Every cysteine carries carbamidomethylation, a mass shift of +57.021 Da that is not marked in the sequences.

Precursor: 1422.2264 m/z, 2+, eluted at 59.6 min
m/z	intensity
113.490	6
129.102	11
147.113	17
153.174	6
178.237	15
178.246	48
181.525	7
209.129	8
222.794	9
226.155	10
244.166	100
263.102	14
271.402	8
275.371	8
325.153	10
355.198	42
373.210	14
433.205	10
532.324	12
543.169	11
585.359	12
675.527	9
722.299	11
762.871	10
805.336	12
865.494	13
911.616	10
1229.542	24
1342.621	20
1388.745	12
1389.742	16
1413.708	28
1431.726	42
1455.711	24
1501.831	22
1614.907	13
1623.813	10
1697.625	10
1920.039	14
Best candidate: (+42.01)-YGLGSSDTTPAHIISVFNNLELVEPK, probability 0.40
Observed mass: 2842.438 Da
Ions assigned: 129.102 [y1-H2O], 147.113 [y1], 226.155 [y2-H2O], 244.166 [y2], 263.102 [b2], 355.198 [y3-H2O], 373.210 [y3], 433.205 [b4], 532.324 [PAHII internal], 585.359 [y5], 722.299 [b7], 762.871 [b15-H2O^2+], 805.336 [b8-H2O], 1229.542 [b12], 1342.621 [b13], 1388.745 [y12], 1389.742 [y12 isotope], 1413.708 [parent-NH3^2+], 1455.711 [b14], 1501.831 [y13], 1614.907 [y14], 1623.813 [b16-H2O], 1920.039 [y17]

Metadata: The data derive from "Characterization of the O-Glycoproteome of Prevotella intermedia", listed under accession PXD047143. Species: Prevotella intermedia ATCC 25611 = DSM 20706. Sample conditions: strain: ATCC 25611. Protease used: trypsin. How were the spectra acquired? On Orbitrap Fusion Lumos, using HCD.